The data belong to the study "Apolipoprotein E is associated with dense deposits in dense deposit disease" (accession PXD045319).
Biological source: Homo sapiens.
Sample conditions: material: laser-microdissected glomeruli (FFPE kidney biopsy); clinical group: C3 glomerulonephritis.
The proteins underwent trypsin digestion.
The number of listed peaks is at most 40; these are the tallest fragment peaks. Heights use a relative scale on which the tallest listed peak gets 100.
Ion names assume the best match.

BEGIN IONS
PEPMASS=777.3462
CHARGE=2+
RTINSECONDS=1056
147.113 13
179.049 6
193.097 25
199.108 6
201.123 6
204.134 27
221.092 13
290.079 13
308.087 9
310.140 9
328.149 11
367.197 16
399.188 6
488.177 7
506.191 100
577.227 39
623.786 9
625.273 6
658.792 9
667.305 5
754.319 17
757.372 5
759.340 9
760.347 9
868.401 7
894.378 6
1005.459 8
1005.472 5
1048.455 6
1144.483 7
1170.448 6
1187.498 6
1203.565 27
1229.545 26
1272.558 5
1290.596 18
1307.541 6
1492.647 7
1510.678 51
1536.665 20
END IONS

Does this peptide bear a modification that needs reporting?
Yes, list citrullination on R7.

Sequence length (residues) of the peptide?
13 amino acid residues.

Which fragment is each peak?
147.113 y1; 204.134 y2; 367.197 y3; 625.273 y5; 754.319 y6; 1048.455 y8; 623.786 y10^2+; 667.305 y11^2+; 221.092 b2; 1187.498 b10; 894.378 y7-NH3; 1229.545 y10-NH3; 658.792 y11-NH3^2+; 193.097 a2

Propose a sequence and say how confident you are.
  GYSPTHR[Deamidated]EEEYGK [0.90]